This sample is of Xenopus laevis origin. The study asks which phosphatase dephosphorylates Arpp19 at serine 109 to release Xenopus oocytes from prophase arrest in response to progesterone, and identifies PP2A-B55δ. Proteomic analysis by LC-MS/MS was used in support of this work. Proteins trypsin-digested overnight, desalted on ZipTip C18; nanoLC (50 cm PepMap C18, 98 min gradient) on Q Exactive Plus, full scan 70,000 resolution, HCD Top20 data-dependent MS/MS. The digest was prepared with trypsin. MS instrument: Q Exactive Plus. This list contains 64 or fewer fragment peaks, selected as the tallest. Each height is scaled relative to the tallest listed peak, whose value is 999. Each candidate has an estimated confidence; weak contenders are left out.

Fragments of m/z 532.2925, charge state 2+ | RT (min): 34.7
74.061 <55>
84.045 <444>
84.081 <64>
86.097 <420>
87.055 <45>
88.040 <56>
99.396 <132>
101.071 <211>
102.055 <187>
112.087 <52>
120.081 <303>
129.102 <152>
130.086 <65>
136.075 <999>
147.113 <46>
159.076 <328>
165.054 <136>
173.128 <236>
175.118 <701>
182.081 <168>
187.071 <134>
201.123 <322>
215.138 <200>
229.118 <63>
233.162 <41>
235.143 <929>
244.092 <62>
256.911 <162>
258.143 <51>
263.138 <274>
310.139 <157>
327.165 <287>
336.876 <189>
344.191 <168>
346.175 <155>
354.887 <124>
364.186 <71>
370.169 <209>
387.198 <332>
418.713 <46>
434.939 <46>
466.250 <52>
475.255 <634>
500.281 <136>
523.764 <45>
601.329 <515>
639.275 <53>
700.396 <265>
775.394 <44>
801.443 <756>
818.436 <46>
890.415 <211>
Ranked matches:
- YVTVTIPDR (confidence 99%)
Chemical formula: C48H78N12O15
Calculated monoisotopic mass: 1062.5710 Da
Error: -0.5 ppm
Bond coverage: 6 of 8
Ions assigned: 175.118 y1, 387.198 y3, 500.281 y4, 601.329 y5, 700.396 y6, 801.443 y7, 263.138 b2, 364.186 b3, 370.169 y3-NH3, 346.175 b3-H2O, 235.143 a2, 173.128 int. VT-CO, 201.123 int. VT, 215.138 int. TI, 74.061 Imm-T, 86.097 Imm-L/I, 88.040 Imm-D, 112.087 Imm-R-NH3, 136.075 Imm-Y